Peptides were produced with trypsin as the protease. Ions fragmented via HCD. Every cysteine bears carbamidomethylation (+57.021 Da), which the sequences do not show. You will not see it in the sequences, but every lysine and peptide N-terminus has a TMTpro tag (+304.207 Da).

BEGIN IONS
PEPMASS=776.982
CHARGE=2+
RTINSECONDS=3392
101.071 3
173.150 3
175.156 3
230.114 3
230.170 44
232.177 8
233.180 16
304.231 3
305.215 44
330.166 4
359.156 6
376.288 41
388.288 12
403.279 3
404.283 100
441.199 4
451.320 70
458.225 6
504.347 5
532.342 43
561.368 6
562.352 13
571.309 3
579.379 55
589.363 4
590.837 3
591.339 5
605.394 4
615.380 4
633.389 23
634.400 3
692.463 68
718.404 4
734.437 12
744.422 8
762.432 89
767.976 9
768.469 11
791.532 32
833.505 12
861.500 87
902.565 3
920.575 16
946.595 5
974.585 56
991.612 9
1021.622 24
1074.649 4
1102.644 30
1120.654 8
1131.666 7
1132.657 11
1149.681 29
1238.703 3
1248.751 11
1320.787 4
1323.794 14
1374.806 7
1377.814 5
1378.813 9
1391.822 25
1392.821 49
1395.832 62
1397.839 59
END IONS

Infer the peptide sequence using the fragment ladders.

With m/z 776.982 and charge 2+, the precursor has a neutral mass of 1551.949 Da.

y ladder, read from the C-terminal end, beginning with water plus a proton (19.018):
y1 451.320: +432.302 = K(+304.21)
y2 579.379: +128.059 = Q
y3 692.463: +113.084 = L/I
y4 791.532: +99.069 = V
y5 920.575: +129.043 = E
y6 1021.622: +101.047 = T
y7 1149.681: +128.059 = Q
Remainder from the last y ion to MH+: 403.28 = V with the terminal +304.21

b-ion series, N-terminus onward, starting at 1.007 (a proton):
b1 404.283: +403.276 = V with the terminal +304.21
b2 532.342: +128.059 = Q
b3 633.389: +101.047 = T
b4 762.432: +129.043 = E
b5 861.500: +99.068 = V
b6 974.585: +113.085 = L/I
b7 1102.644: +128.059 = Q
MH+ - H2O - last b ion: 432.30 = K(+304.21)

Peptide matched to the spectrum: VQTEVLQK, computed mass 1551.948 Da. Telling L from I takes more than these masses.

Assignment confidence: 99%
Assigned peaks: y1 at 451.320 | y2 at 579.379 | y3 at 692.463 | y4 at 791.532 | y5 at 920.575 | y6 at 1021.622 | y7 at 1149.681 | b1 at 404.283 | b2 at 532.342 | b3 at 633.389 | b4 at 762.432 | b5 at 861.500 | b6 at 974.585 | b7 at 1102.644 | y2-H2O at 561.368 | y2-NH3 at 562.352 | y5-H2O at 902.565 | y7-H2O at 1131.666 | y7-NH3 at 1132.657 | b3-H2O at 615.380 | b4-H2O at 744.422 | a1 at 376.288 | a2 at 504.347 | a3 at 605.394 | a4 at 734.437 | a5 at 833.505 | a6 at 946.595 | a7 at 1074.649 | p-H2O++ at 767.976 | p-NH3++ at 768.469 | int. QT at 230.114 | int. TEV at 330.166 | int. QTE at 359.156 | int. QTEV at 458.225 | imm(Q) at 101.071 | whole tag at 305.215